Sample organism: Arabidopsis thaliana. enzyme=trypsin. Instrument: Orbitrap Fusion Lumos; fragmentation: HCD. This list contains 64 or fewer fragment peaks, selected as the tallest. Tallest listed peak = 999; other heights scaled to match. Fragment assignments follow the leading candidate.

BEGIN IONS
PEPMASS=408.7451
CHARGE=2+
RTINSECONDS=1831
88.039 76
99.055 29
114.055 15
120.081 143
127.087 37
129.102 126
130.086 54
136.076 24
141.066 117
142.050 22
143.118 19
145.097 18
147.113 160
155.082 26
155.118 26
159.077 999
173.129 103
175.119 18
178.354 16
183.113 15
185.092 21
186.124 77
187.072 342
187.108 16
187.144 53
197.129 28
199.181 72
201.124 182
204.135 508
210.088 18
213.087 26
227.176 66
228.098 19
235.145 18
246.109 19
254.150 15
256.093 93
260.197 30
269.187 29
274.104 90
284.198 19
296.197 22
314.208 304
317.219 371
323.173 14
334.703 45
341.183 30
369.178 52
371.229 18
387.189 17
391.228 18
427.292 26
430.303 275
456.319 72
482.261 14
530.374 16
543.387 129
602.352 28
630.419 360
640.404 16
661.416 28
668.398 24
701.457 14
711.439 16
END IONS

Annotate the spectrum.
* 147.113 = y1 +K
* 204.135 = y2 +G
* 317.219 = y3 +I
* 430.303 = y4 +L
* 543.387 = y5 +L
* 630.419 = y6 +S
* 701.457 = y7 +A
* 187.072 = b2 +DA
* 274.104 = b3 +S
* 387.189 = b4 +L
* 129.102 = y1-18
* 130.086 = y1-17
* 186.124 = y2-18
* 187.108 = y2-17
* 256.093 = b3-18
* 369.178 = b4-18
* 482.261 = b5-18
* 88.039 = a1
* 159.077 = a2
* 246.109 = a3
* 173.129 = int(SL-28)
* 183.113 = int(SL-18)
* 199.181 = int(LL-28)
* 201.124 = int(SL)
* 227.176 = int(LL)
* 284.198 = int(LIG)
* 296.197 = int(SLL-18)
* 314.208 = int(SLL)
* 427.292 = int(SLLI)

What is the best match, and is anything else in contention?
- DASLLIGK, firm